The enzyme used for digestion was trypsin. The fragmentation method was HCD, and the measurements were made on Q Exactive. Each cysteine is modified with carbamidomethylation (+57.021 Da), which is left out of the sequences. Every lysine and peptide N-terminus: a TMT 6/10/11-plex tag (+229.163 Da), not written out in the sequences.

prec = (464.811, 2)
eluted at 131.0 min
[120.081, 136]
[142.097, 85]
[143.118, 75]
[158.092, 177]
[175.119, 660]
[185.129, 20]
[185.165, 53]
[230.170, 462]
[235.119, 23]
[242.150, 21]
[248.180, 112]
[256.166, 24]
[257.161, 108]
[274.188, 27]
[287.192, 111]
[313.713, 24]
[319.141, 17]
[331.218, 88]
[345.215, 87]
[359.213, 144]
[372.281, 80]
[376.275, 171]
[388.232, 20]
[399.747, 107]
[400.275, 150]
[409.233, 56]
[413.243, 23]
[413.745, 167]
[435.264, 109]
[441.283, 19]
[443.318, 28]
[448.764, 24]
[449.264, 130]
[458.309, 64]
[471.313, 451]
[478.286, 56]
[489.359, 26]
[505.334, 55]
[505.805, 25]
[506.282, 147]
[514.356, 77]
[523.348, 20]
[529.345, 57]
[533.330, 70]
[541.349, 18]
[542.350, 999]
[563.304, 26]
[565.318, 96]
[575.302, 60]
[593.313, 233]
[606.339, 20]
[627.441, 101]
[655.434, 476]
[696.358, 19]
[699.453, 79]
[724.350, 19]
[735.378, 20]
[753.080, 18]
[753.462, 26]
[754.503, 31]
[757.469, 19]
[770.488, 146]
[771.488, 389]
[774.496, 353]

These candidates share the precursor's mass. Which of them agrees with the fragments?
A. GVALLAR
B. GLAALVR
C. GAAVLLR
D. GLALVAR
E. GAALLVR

Selected: B, GLAALVR.

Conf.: 0.99
Peaks accounted for:
m/z 542.35: b4
m/z 175.12: y1
m/z 655.43: b5
m/z 230.17: whole tag
m/z 471.31: b3
m/z 158.09: y1-NH3
m/z 400.28: b2
m/z 287.19: b1
m/z 257.16: y2-NH3
m/z 627.44: a5
m/z 372.28: a2
m/z 514.36: a4
m/z 458.31: y4
m/z 529.35: y5
m/z 754.50: b6
m/z 443.32: a3
m/z 274.19: y2
m/z 256.17: internal LAA
m/z 185.13: internal LA
m/z 441.28: y4-NH3